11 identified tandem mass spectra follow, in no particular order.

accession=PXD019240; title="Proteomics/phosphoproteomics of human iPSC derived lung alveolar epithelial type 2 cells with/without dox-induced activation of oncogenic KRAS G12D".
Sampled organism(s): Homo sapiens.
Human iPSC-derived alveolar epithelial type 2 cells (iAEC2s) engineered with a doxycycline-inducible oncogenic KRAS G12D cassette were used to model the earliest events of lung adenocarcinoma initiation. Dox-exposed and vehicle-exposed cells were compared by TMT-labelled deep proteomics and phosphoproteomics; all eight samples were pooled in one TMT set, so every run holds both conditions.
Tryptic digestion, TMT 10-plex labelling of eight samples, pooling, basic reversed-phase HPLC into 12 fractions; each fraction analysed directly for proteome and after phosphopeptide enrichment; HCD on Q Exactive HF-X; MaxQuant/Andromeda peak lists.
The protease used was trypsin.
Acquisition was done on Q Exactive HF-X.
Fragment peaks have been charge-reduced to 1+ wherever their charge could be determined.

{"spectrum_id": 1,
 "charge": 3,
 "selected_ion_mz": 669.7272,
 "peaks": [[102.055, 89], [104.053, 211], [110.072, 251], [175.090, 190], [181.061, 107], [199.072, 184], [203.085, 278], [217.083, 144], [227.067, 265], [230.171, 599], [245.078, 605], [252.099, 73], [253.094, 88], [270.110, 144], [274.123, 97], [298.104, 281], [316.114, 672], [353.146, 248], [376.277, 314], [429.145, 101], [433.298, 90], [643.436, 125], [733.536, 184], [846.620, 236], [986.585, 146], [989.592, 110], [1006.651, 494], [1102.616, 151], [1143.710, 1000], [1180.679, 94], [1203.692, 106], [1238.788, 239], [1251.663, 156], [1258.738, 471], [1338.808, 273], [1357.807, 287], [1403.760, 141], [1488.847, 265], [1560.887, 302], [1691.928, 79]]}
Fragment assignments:
| m/z | ion |
|---|---|
| 376.28 | y(1) |
| 433.30 | y(2) |
| 643.44 | y(4) |
| 1251.66 | b(7) |
| 230.17 | whole tag |
Sequence: [TMT6plex]-K[TMT6plex]LC[Carbamidomethyl]SSC[Carbamidomethyl]GLPLGK[TMT6plex] (90%)
Molecular formula: C79[13C]12H158N19[15N]3O23S2 | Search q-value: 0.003 | Protein: LIM and calponin homology domains-containing protein 1 (LIMCH1, Q9UPQ0) | Residues: 1011-1022 | Measured neutral mass: 2006.160 Da | Order not fixed by the main ion series: K1-G7, P9-L10

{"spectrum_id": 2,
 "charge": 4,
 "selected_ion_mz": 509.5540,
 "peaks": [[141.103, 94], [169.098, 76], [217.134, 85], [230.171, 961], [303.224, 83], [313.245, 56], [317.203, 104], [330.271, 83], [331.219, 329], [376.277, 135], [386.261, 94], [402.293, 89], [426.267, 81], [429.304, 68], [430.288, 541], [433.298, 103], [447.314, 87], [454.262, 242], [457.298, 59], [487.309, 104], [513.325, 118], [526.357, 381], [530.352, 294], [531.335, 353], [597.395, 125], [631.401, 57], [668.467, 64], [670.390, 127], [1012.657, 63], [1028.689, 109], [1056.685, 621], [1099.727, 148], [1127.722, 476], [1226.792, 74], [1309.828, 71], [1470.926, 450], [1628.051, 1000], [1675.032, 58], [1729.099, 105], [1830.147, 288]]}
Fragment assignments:
| m/z | ion |
|---|---|
| 376.28 | y(1) |
| 447.31 | y(2) |
| 317.20 | b(1) |
| 454.26 | b(2) |
| 429.30 | y(2)-H2O |
| 430.29 | y(2)-NH3 |
| 426.27 | a(2) |
| 230.17 | whole tag |
Sequence: [TMT6plex]-SHPFIK[TMT6plex]EYQAK[TMT6plex] (90%)
Molecular formula: C87[13C]12H154N19[15N]3O23 | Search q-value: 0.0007 | Protein: Coatomer subunit epsilon (COPE, O14579) | Residues: 283-293 | Measured neutral mass: 2034.187 Da | Order not fixed by the main ion series: P3-Q9

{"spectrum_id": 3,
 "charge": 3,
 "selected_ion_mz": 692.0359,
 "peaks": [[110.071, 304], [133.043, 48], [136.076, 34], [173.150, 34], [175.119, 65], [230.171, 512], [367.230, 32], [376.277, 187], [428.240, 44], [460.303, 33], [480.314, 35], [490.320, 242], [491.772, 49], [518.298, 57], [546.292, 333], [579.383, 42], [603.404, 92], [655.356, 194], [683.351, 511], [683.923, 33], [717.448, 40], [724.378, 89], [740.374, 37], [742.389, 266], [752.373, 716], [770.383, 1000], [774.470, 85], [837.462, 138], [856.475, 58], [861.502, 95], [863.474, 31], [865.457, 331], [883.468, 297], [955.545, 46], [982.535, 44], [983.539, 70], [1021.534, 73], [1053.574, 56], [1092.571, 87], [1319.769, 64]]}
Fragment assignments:
| m/z | ion |
|---|---|
| 376.28 | y(1) |
| 490.32 | y(2) |
| 603.40 | y(3) |
| 717.45 | y(4) |
| 774.47 | y(5) |
| 861.50 | y(6) |
| 1021.53 | y(7) |
| 1092.57 | y(8) |
| 546.29 | b(3) |
| 683.35 | b(4) |
| 770.38 | b(5) |
| 883.47 | b(6) |
| 982.54 | b(7) |
| 491.77 | b(7)^2 |
| 1053.57 | b(8) |
| 752.37 | b(5)-H2O |
| 865.46 | b(6)-H2O |
| 518.30 | a(3) |
| 655.36 | a(4) |
| 742.39 | a(5) |
| 110.07 | imm H |
| 133.04 | imm C(cam) |
| 230.17 | whole tag |
Sequence: [TMT6plex]-MGQHSLVAC[Carbamidomethyl]SGNLNK[TMT6plex] (99%)
Molecular formula: C81[13C]8H150N24[15N]2O26S2 | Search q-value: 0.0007 | Protein: Poly [ADP-ribose] polymerase 2 (PARP2, Q9UGN5) | Residues: 157-171 | Measured neutral mass: 2073.086 Da | Order not fixed by the main ion series: M1-Q3

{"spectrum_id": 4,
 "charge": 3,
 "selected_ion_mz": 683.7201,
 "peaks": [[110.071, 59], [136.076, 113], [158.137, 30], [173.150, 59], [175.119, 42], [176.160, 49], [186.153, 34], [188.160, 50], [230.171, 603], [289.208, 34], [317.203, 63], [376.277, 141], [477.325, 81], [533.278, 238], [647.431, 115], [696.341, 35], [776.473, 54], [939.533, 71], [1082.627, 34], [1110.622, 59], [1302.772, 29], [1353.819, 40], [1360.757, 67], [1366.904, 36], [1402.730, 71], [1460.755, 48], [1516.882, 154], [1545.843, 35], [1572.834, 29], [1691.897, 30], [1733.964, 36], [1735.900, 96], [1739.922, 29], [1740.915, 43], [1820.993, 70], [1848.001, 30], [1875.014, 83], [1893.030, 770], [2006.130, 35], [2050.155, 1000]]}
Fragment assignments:
| m/z | ion |
|---|---|
| 376.28 | y(1) |
| 477.33 | y(2) |
| 647.43 | y(4) |
| 776.47 | y(5) |
| 939.53 | y(6) |
| 1353.82 | y(8) |
| 1516.88 | y(9) |
| 317.20 | b(1) |
| 533.28 | b(3) |
| 696.34 | b(4) |
| 1110.62 | b(6) |
| 1402.73 | b(8) |
| 1572.83 | b(10) |
| 289.21 | a(1) |
| 1082.63 | a(6) |
| 136.08 | imm Y |
| 230.17 | whole tag |
Sequence: [TMT6plex]-STDYGK[TMT6plex]YEGLTK[TMT6plex] (99%)
Molecular formula: C84[13C]12H152N17[15N]3O28 | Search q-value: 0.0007 | Protein: Exocyst complex component 1 (EXOC1, Q9NV70) | Residues: 397-408 | Measured neutral mass: 2048.138 Da | Order not fixed by the main ion series: T2-D3, G5-K6, G9-L10

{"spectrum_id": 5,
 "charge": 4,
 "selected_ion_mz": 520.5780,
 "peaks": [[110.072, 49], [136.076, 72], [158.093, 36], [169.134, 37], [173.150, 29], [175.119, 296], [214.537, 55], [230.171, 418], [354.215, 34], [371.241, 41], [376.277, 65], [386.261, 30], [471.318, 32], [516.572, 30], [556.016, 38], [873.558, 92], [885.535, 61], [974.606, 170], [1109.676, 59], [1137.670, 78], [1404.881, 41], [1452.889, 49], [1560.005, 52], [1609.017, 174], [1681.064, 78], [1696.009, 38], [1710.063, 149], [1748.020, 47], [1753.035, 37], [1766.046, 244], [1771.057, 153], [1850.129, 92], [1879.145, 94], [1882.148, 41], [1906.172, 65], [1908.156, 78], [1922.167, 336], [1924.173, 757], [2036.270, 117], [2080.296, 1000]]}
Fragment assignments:
| m/z | ion |
|---|---|
| 175.12 | y(1) |
| 371.24 | y(3) |
| 873.56 | b(4) |
| 974.61 | b(5) |
| 1137.67 | b(6) |
| 158.09 | y(1)-NH3 |
| 354.22 | y(3)-NH3 |
| 1109.68 | a(6) |
| 136.08 | imm Y |
| 230.17 | whole tag |
Sequence: [TMT6plex]-AK[TMT6plex]TNTYIK[TMT6plex]TPVR (90%)
Molecular formula: C86[13C]12H166N21[15N]3O24 | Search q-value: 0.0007 | Measured neutral mass: 2078.283 Da | Order not fixed by the main ion series: A1-N4, I7-T9, P10-V11

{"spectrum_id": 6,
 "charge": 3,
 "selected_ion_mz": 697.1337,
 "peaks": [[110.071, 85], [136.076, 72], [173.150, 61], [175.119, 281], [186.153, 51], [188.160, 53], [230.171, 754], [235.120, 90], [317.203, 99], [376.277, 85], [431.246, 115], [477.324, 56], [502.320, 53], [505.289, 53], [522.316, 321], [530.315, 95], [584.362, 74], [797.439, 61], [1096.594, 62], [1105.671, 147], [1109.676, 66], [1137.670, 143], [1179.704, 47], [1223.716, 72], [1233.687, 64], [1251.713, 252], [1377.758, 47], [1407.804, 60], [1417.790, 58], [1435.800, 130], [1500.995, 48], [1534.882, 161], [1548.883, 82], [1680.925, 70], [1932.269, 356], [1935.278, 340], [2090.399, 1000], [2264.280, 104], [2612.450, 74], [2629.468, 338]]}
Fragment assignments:
| m/z | ion |
|---|---|
| 376.28 | y(1) |
| 477.32 | y(2) |
| 317.20 | b(1) |
| 230.17 | whole tag |
Sequence: [TMT6plex]-SIK[TMT6plex]NIQK[TMT6plex]ITK[TMT6plex] (90%)
Molecular formula: C84[13C]16H177N19[15N]4O23 | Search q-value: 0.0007 | Protein: ATP synthase F(1) complex subunit gamma, mitochondrial (ATP5F1C, P36542) | Residues: 37-46 | Measured neutral mass: 2088.379 Da | Order not fixed by the main ion series: I2-I8

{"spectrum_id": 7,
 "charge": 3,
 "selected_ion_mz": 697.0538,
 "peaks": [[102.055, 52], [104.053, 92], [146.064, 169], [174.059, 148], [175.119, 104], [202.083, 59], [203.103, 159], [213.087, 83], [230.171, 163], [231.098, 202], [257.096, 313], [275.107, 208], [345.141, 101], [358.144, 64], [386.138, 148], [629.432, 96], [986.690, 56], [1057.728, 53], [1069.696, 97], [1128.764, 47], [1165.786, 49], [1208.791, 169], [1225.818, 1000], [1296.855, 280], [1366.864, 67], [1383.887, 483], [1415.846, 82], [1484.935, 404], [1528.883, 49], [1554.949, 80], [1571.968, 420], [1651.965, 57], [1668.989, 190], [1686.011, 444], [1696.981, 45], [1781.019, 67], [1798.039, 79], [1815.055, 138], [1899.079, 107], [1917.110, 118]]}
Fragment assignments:
| m/z | ion |
|---|---|
| 175.12 | y(1) |
| 629.43 | y(3) |
| 986.69 | y(4) |
| 1057.73 | y(5) |
| 1128.76 | y(6) |
| 1225.82 | y(7) |
| 1296.86 | y(8) |
| 1383.89 | y(9) |
| 1484.94 | y(10) |
| 1571.97 | y(11) |
| 1686.01 | y(12) |
| 1815.06 | y(13) |
| 174.06 | b(1) |
| 275.11 | b(2) |
| 1208.79 | y(7)-NH3 |
| 1366.86 | y(9)-NH3 |
| 1554.95 | y(11)-NH3 |
| 1668.99 | y(12)-NH3 |
| 1798.04 | y(13)-NH3 |
| 1899.08 | y(14)-NH3 |
| 257.10 | b(2)-H2O |
| 386.14 | b(3)-H2O |
| 146.06 | a(1) |
| 202.08 | internal NS |
| 203.10 | internal TE-CO |
| 213.09 | internal TE-H2O |
| 231.10 | internal TE |
| 345.14 | internal TEN |
| 102.06 | imm E |
| 104.05 | imm M |
| 230.17 | whole tag |
Sequence: [Acetyl]-MTENSTSAPAAK[TMT6plex]PK[TMT6plex]R (99%)
Molecular formula: C83[13C]8H155N23[15N]2O28S | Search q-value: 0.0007 | Protein: Histone H1.0 (H1-0, P07305) | Residues: 1-15 | Measured neutral mass: 2088.140 Da | Order not fixed by the main ion series: P13-K14

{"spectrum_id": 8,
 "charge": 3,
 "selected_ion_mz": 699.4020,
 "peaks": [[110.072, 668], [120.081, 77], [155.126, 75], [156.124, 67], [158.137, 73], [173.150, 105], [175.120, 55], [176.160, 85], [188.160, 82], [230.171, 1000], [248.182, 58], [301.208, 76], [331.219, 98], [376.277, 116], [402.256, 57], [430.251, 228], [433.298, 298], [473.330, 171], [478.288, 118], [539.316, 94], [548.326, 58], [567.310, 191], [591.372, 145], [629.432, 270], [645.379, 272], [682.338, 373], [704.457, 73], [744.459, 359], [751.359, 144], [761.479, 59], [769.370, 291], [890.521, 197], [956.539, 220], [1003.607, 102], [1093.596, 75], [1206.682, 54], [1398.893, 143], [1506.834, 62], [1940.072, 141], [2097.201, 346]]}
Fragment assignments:
| m/z | ion |
|---|---|
| 376.28 | y(1) |
| 473.33 | y(2) |
| 629.43 | y(3) |
| 744.46 | y(4) |
| 430.25 | y(5)^2 |
| 956.54 | y(6) |
| 1093.60 | y(7) |
| 1206.68 | y(8) |
| 331.22 | b(1) |
| 478.29 | b(2) |
| 591.37 | b(3) |
| 704.46 | b(4) |
| 761.48 | b(5) |
| 890.52 | b(6) |
| 1003.61 | b(7) |
| 110.07 | imm H |
| 120.08 | imm F |
| 230.17 | whole tag |
Sequence: [TMT6plex]-TFIIGELHPDDRPK[TMT6plex] (99%)
Molecular formula: C90[13C]8H156N22[15N]2O26 | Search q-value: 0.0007 | Protein: Cytochrome b5 (CYB5A, P00167) | Residues: 78-91 | Measured neutral mass: 2095.184 Da | Order not fixed by the main ion series: none

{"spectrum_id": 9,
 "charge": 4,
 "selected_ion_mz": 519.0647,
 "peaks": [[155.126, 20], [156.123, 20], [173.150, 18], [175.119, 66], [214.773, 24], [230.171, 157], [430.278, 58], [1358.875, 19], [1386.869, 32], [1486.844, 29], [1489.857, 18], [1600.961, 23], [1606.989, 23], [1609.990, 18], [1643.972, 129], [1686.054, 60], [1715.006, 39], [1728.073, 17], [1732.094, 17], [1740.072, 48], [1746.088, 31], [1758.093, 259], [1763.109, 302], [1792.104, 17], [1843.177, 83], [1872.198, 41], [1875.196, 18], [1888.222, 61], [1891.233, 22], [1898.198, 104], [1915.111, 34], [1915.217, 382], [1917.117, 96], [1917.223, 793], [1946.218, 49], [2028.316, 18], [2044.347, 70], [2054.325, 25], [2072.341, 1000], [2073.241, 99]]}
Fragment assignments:
| m/z | ion |
|---|---|
| 175.12 | y(1) |
| 430.28 | y(4) |
| 1386.87 | b(6) |
| 1643.97 | b(9) |
| 1715.01 | b(10) |
| 1358.88 | a(6) |
| 2073.24 | p |
| 230.17 | whole tag |
Sequence: [TMT6plex]-K[TMT6plex]QGK[TMT6plex]QEAADAALR (90%)
Molecular formula: C81[13C]12H160N23[15N]3O26 | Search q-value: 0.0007 | Protein: Double-stranded RNA-specific adenosine deaminase (ADAR, P55265) | Residues: 778-790 | Measured neutral mass: 2072.230 Da | Order not fixed by the main ion series: K1-E6, A7-D9, A11-L12

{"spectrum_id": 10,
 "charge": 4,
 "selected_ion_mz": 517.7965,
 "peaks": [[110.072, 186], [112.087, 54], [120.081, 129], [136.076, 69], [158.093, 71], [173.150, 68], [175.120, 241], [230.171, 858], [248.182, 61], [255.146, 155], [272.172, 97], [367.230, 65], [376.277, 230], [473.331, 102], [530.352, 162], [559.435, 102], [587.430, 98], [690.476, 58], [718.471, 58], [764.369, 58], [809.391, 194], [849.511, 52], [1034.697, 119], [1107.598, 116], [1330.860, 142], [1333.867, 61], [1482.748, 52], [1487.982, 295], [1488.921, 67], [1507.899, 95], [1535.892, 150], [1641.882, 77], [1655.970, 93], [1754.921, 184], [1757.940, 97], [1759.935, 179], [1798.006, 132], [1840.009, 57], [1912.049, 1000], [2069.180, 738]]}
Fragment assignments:
| m/z | ion |
|---|---|
| 175.12 | y(1) |
| 272.17 | y(2) |
| 587.43 | b(1) |
| 718.47 | b(2) |
| 849.51 | b(3) |
| 1107.60 | b(5) |
| 1535.89 | b(7) |
| 158.09 | y(1)-NH3 |
| 255.15 | y(2)-NH3 |
| 559.44 | a(1) |
| 690.48 | a(2) |
| 1507.90 | a(7) |
| 112.09 | imm R-NH3 |
| 120.08 | imm F |
| 230.17 | whole tag |
Sequence: [TMT6plex]-K[TMT6plex]MMEEAK[TMT6plex]FNPR (99%)
Molecular formula: C83[13C]12H157N20[15N]3O23S2 | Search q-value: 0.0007 | Protein: Transcription elongation regulator 1 (TCERG1, O14776) | Residues: 734-744 | Measured neutral mass: 2067.157 Da | Order not fixed by the main ion series: A6-K7, F8-N9

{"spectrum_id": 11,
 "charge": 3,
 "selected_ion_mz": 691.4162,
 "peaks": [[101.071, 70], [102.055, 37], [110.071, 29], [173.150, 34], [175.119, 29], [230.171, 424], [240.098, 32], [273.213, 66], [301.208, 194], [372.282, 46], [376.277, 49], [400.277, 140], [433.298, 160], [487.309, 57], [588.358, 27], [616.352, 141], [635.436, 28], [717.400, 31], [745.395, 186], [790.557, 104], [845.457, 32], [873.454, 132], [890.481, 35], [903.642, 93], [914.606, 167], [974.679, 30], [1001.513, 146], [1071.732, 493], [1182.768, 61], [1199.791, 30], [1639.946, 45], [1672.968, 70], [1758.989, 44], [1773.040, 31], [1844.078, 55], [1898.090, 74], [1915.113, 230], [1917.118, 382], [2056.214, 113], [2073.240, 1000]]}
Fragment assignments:
| m/z | ion |
|---|---|
| 376.28 | y(1) |
| 433.30 | y(2) |
| 790.56 | y(3) |
| 903.64 | y(4) |
| 974.68 | y(5) |
| 1071.73 | y(6) |
| 1199.79 | y(7) |
| 1672.97 | y(11) |
| 301.21 | b(1) |
| 400.28 | b(2) |
| 487.31 | b(3) |
| 616.35 | b(4) |
| 745.40 | b(5) |
| 873.45 | b(6) |
| 1001.51 | b(7) |
| 1639.95 | b(11) |
| 1182.77 | y(7)-NH3 |
| 273.21 | a(1) |
| 372.28 | a(2) |
| 588.36 | a(4) |
| 717.40 | a(5) |
| 845.46 | a(6) |
| 101.07 | imm Q |
| 102.06 | imm E |
| 230.17 | whole tag |
Sequence: [TMT6plex]-AVSEEQQPALK[TMT6plex]GK[TMT6plex] (99%)
Molecular formula: C83[13C]12H161N20[15N]3O27 | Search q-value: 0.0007 | Protein: ATP-binding cassette sub-family F member 1 (ABCF1, Q8NE71) | Residues: 164-176 | Measured neutral mass: 2071.227 Da | Order not fixed by the main ion series: none